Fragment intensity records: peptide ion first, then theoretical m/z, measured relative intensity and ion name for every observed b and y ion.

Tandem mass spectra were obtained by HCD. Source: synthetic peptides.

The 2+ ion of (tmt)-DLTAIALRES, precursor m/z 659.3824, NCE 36
[106.0499, 4] (y1)
[235.0925, 4] (y2)
[345.1971, 88] (b1)
[391.1936, 10] (y3)
[458.2812, 28] (b2)
[504.2776, 5] (y4)
[542.3398, 68] (b8 2+)
[559.3289, 30] (b3)
[575.3148, 17] (y5)
[606.8611, 32] (b9 2+)
[630.3660, 100] (b4)
[688.3988, 13] (y6)
[743.4501, 64] (b5)
[759.4359, 18] (y7)
[814.4872, 67] (b6)
[860.4836, 25] (y8)
[927.5712, 14] (b7)
[973.5677, 47] (y9)

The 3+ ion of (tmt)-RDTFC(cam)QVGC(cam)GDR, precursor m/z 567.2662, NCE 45
[175.1190, 100] (y1)
[193.6393, 10] (b1 2+)
[251.1528, 25] (b2 2+)
[290.1459, 8] (y2)
[301.6766, 10] (b3 2+)
[347.1674, 9] (y3)
[386.2713, 6] (b1)
[455.2261, 15] (b5 2+)
[501.2982, 6] (b2)
[507.1980, 6] (y4)
[519.2554, 16] (b6 2+)
[564.2195, 51] (y5)
[597.3004, 4] (b8 2+)
[602.3459, 5] (b3)
[663.2879, 23] (y6)
[749.4144, 6] (b4)
[791.3464, 7] (y7)
[909.4450, 7] (b5)
[951.3771, 5] (y8)
[1037.5035, 5] (b6)
[1199.4932, 3] (y10)

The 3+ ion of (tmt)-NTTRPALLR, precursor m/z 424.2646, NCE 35
[175.1190, 82] (y1)
[285.1921, 21] (y5 2+)
[288.2030, 9] (y2)
[344.2131, 23] (b1)
[351.7084, 34] (b4 2+)
[363.2427, 3] (y6 2+)
[400.2348, 2] (b5 2+)
[401.2871, 16] (y3)
[413.7665, 6] (y7 2+)
[435.7534, 31] (b6 2+)
[445.2608, 30] (b2)
[464.2903, 6] (y8 2+)
[472.3242, 25] (y4)
[492.2954, 38] (b7 2+)
[546.3085, 15] (b3)
[548.8375, 15] (b8 2+)
[569.3770, 100] (y5)
[799.4623, 1] (b5)
[870.4995, 2] (b6)
[983.5836, 2] (b7)

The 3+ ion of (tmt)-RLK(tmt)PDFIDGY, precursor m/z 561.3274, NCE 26
[182.0812, 18] (y1)
[239.1026, 12] (y2)
[354.1296, 8] (y3)
[428.8103, 10] (b3 2+)
[534.8502, 100] (b5 2+)
[608.3843, 18] (b6 2+)
[614.2820, 23] (y5)
[664.9264, 28] (b7 2+)
[722.4398, 43] (b8 2+)
[750.9506, 38] (b9 2+)
[826.3618, 5] (y7)

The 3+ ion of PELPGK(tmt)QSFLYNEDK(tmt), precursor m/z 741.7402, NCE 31
[227.1026, 83] (b2)
[340.1867, 29] (b3)
[376.2757, 41] (y1)
[426.2631, 2] (b6 2+)
[449.2294, 2] (y5 2+)
[490.2923, 3] (b7 2+)
[491.3027, 22] (y2)
[533.8083, 6] (b8 2+)
[607.3425, 11] (b9 2+)
[620.3453, 23] (y3)
[663.8846, 8] (b10 2+)
[734.3882, 38] (y4)
[745.4163, 3] (b11 2+)
[802.4377, 3] (b12 2+)
[851.5188, 4] (b6)
[865.4799, 4] (y10 2+)
[866.9590, 3] (b13 2+)
[893.9906, 10] (y11 2+)
[897.4515, 44] (y5)
[942.5170, 100] (y12 2+)
[999.0590, 17] (y13 2+)
[1010.5356, 18] (y6)
[1063.5803, 6] (y14 2+)
[1157.6040, 10] (y7)
[1213.6779, 3] (b9)
[1244.6360, 7] (y8)

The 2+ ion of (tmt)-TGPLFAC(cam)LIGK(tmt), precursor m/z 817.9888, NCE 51
[331.2179, 85] (b1)
[376.2757, 24] (y1)
[388.2393, 100] (b2)
[433.2972, 56] (y2)
[485.2921, 25] (b3)
[546.3813, 18] (y3)
[598.3762, 72] (b4)
[659.4653, 7] (y4)
[745.4446, 45] (b5)
[816.4817, 20] (b6)
[819.4960, 4] (y5)
[890.5331, 2] (y6)
[976.5123, 8] (b7)

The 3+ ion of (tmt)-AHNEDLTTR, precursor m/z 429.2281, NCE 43
[175.1190, 53] (y1)
[219.6367, 37] (b2 2+)
[276.1666, 20] (y2)
[276.6582, 36] (b3 2+)
[301.2073, 100] (b1)
[341.1795, 4] (b4 2+)
[377.2143, 44] (y3)
[398.6930, 14] (b5 2+)
[438.2662, 70] (b2)
[490.2984, 46] (y4)
[552.3091, 9] (b3)
[605.3253, 17] (y5)
[734.3679, 6] (y6)
[796.3787, 3] (b5)
[848.4108, 3] (y7)

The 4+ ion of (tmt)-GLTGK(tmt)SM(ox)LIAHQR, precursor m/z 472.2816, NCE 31
[175.1190, 23] (y1)
[220.6219, 11] (y3 2+)
[256.1404, 11] (y4 2+)
[287.1917, 2] (b1)
[303.1775, 11] (y2)
[312.6824, 8] (y5 2+)
[369.2245, 3] (y6 2+)
[400.2757, 8] (b2)
[440.2365, 35] (y3)
[442.7422, 1] (y7 2+)
[443.5938, 2] (y9 3+)
[458.3050, 35] (b5 2+)
[462.6010, 2] (y10 3+)
[501.3234, 7] (b3)
[501.8210, 37] (b6 2+)
[511.2736, 100] (y4)
[575.3387, 73] (b7 2+)
[624.3576, 40] (y5)
[631.8808, 53] (b8 2+)
[688.4228, 8] (b9 2+)
[693.3979, 2] (y10 2+)
[723.9413, 5] (b10 2+)
[737.4417, 12] (y6)

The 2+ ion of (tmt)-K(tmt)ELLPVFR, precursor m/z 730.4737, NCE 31
[175.1190, 100] (y1)
[322.1874, 9] (y2)
[471.8231, 41] (b4 2+)
[518.3085, 44] (y4)
[520.3494, 15] (b5 2+)
[569.8837, 56] (b6 2+)
[587.4281, 29] (b1)
[631.3926, 16] (y5)
[643.4178, 38] (b7 2+)
[716.4707, 43] (b2)
[744.4767, 44] (y6)
[829.5547, 36] (b3)
[873.5193, 37] (y7)
[942.6389, 86] (b4)
[1039.6915, 3] (b5)
[1138.7600, 28] (b6)
[1285.8284, 69] (b7)

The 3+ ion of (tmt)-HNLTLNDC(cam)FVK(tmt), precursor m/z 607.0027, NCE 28
[238.1757, 2] (y2 2+)
[241.1397, 4] (b2 2+)
[297.6817, 11] (b3 2+)
[311.7099, 3] (y3 2+)
[348.2055, 23] (b4 2+)
[367.2291, 7] (b1)
[376.2757, 84] (y1)
[391.7253, 8] (y4 2+)
[404.7476, 11] (b5 2+)
[461.7690, 18] (b6 2+)
[475.3441, 100] (y2)
[481.2720, 8] (b2)
[506.2602, 2] (y6 2+)
[519.2825, 44] (b7 2+)
[594.3561, 21] (b3)
[599.2979, 24] (b8 2+)
[613.3260, 4] (y8 2+)
[622.4125, 58] (y3)
[672.8320, 6] (b9 2+)
[695.4038, 26] (b4)
[782.4432, 24] (y4)
[808.4879, 20] (b5)
[897.4702, 15] (y5)
[922.5308, 8] (b6)
[1011.5131, 17] (y6)
[1037.5577, 12] (b7)
[1197.5884, 3] (b8)

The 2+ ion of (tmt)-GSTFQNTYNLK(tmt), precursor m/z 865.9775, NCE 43
[287.1917, 35] (b1)
[374.2237, 46] (b2)
[376.2757, 100] (y1)
[475.2714, 68] (b3)
[489.3598, 30] (y2)
[603.4027, 22] (y3)
[622.3398, 40] (b4)
[750.3984, 43] (b5)
[766.4661, 12] (y4)
[864.4413, 29] (b6)
[867.5137, 8] (y5)
[965.4890, 12] (b7)
[981.5566, 5] (y6)
[1109.6152, 3] (y7)
[1128.5522, 6] (b8)
[1242.5952, 6] (b9)

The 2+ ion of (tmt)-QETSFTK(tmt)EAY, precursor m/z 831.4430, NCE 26
[358.2288, 28] (b1)
[487.2714, 31] (b2)
[588.3190, 15] (b3)
[640.8661, 33] (b7 2+)
[675.3511, 12] (b4)
[705.3875, 88] (b8 2+)
[739.4188, 14] (y4)
[740.9060, 100] (b9 2+)
[840.4664, 15] (y5)
[987.5349, 11] (y6)
[1074.5669, 14] (y7)
[1175.6146, 28] (y8)
[1304.6571, 33] (y9)

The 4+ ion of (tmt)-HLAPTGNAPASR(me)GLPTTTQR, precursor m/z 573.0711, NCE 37
[175.1190, 11] (y1)
[184.1182, 3] (b1 2+)
[240.6602, 18] (b2 2+)
[276.1788, 14] (b3 2+)
[303.1775, 2] (y2)
[324.7052, 2] (b4 2+)
[352.1903, 3] (y6 2+)
[367.2291, 68] (b1)
[375.2290, 2] (b5 2+)
[403.7397, 3] (b6 2+)
[404.2252, 2] (y3)
[433.5774, 5] (y12 3+)
[460.7612, 7] (b7 2+)
[480.3132, 51] (b2)
[496.2798, 5] (b8 2+)
[505.2729, 5] (y4)
[522.3015, 1] (y9 2+)
[551.3503, 95] (b3)
[565.8174, 3] (y10 2+)
[580.3113, 8] (y17 3+)
[601.3360, 8] (y11 2+)
[606.3206, 4] (y5)
[649.8624, 100] (y12 2+)
[685.3810, 19] (y13 2+)
[703.3734, 11] (y6)
[742.4024, 16] (y14 2+)
[749.4507, 1] (b5)
[770.9131, 51] (y15 2+)
[806.4722, 4] (b6)
[821.4370, 47] (y16 2+)
[869.9634, 28] (y17 2+)
[873.4789, 7] (y8)
[905.4819, 2] (y18 2+)
[920.5151, 2] (b7)
[991.5522, 1] (b8)

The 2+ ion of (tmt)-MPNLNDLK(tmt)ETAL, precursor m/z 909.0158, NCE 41
[361.2107, 100] (b1)
[458.2635, 3] (b2)
[572.3064, 19] (b3)
[685.3904, 8] (b4)
[692.9048, 3] (b8 2+)
[757.4261, 4] (b9 2+)
[790.4872, 18] (y5)
[799.4333, 9] (b5)
[807.9499, 3] (b10 2+)
[903.5712, 21] (y6)
[914.4603, 31] (b6)
[1018.5982, 6] (y7)
[1027.5444, 5] (b7)
[1132.6411, 5] (y8)
[1456.8209, 6] (y11)